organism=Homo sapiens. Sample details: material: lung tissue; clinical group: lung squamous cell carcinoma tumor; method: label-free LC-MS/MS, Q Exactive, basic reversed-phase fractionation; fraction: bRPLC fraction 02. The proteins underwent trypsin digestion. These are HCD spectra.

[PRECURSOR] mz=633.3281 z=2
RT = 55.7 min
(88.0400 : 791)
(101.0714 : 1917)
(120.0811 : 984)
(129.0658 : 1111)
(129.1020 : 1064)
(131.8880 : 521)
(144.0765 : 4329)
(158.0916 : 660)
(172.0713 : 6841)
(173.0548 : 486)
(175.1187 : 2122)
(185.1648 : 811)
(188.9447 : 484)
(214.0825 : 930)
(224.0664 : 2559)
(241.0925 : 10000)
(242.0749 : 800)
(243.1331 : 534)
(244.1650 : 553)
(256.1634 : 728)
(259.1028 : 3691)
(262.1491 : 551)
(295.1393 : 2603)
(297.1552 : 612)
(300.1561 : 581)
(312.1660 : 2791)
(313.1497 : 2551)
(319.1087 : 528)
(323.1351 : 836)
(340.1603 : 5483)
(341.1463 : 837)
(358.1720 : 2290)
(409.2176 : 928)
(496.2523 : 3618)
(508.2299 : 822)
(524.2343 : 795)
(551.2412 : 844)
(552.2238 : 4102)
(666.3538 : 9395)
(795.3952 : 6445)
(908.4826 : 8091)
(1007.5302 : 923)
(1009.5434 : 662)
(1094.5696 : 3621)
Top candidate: [Carbamyl]-QSVLEGLSFSR (confidence 0.99)
Modified residues: carbamylation on the N-terminus
Precursor mass error: +0.4 ppm
Bonds covered: 9 of 10
Protein match: Constitutive coactivator of PPAR-gamma-like protein 1 (FAM120A, Q9NZB2)
Taxon: Homo sapiens
Observed mass: 1264.642 Da
Assignments:
(88.0400 : 791) ?
(101.0714 : 1917) imm. Q
(120.0811 : 984) imm. F
(129.0658 : 1111) ?
(129.1020 : 1064) ?
(131.8880 : 521) ?
(144.0765 : 4329) a1
(158.0916 : 660) y1-NH3
(172.0713 : 6841) b1
(173.0548 : 486) ?
(175.1187 : 2122) y1
(185.1648 : 811) ?
(188.9447 : 484) ?
(214.0825 : 930) ?
(224.0664 : 2559) ?
(241.0925 : 10000) b2-H2O
(242.0749 : 800) b2-NH3
(243.1331 : 534) internal LE
(244.1650 : 553) ?
(256.1634 : 728) ?
(259.1028 : 3691) b2
(262.1491 : 551) y2
(295.1393 : 2603) ?
(297.1552 : 612) ?
(300.1561 : 581) internal LEG
(312.1660 : 2791) ?
(313.1497 : 2551) ?
(319.1087 : 528) ?
(323.1351 : 836) ?
(340.1603 : 5483) b3-H2O
(341.1463 : 837) b3-NH3
(358.1720 : 2290) b3
(409.2176 : 928) y3
(496.2523 : 3618) y4
(508.2299 : 822) ?
(524.2343 : 795) ?
(551.2412 : 844) ?
(552.2238 : 4102) ?
(666.3538 : 9395) y6
(795.3952 : 6445) y7
(908.4826 : 8091) y8
(1007.5302 : 923) ?
(1009.5434 : 662) ?
(1094.5696 : 3621) y10